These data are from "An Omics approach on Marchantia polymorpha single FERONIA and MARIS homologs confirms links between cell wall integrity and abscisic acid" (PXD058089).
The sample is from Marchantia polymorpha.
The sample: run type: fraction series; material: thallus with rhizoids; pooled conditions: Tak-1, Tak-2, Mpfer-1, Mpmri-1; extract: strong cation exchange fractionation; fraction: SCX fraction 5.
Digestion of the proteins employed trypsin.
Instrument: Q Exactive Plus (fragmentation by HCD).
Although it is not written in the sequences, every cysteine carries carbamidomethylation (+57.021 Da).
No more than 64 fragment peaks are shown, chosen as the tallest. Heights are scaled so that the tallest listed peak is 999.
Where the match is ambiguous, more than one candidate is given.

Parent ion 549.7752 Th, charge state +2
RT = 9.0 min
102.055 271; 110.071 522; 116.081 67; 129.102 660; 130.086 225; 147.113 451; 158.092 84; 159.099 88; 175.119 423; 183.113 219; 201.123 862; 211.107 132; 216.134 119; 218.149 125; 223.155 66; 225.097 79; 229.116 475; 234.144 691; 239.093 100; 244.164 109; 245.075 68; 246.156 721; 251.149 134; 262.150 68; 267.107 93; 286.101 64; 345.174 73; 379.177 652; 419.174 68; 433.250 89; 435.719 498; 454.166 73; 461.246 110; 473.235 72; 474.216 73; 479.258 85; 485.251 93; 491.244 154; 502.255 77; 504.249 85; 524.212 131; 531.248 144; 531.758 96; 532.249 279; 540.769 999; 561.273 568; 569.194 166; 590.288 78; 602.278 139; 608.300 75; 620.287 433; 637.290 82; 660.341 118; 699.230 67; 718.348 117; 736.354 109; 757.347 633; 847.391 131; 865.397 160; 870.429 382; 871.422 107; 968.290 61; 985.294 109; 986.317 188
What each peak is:
| m/z | ion |
|---|---|
| 102.055 | a1 |
| 110.071 | imm. H |
| 129.102 | y1-H2O |
| 130.086 | y1-NH3 |
| 147.113 | y1 |
| 201.123 | a2 |
| 211.107 | b2-H2O |
| 216.134 | y2-H2O |
| 223.155 | internal LH-CO |
| 229.116 | b2 |
| 234.144 | y2 |
| 251.149 | internal LH |
| 267.107 | internal HE |
| 345.174 | y3-H2O |
| 379.177 | y6++ |
| 435.719 | y7++ |
| 461.246 | b4-H2O |
| 473.235 | y4-H2O |
| 474.216 | y4-NH3 |
| 479.258 | b4 |
| 485.251 | y8++ |
| 491.244 | y4 |
| 524.212 | internal HEQE |
| 540.769 | parent-H2O++ |
| 590.288 | b5-H2O |
| 602.278 | y5-H2O |
| 608.300 | b5 |
| 620.287 | y5 |
| 718.348 | b6-H2O |
| 736.354 | b6 |
| 757.347 | y6 |
| 847.391 | b7-H2O |
| 865.397 | b7 |
| 870.429 | y7 |
Best match: EVLHEQESK - 99%
Modifications: none
Calculated mass: 1097.5353 Da
Precursor mass error: +0.5 ppm
Intensity explained: 68%
Bond coverage: 8 of 8
Observed mass: 1097.536 Da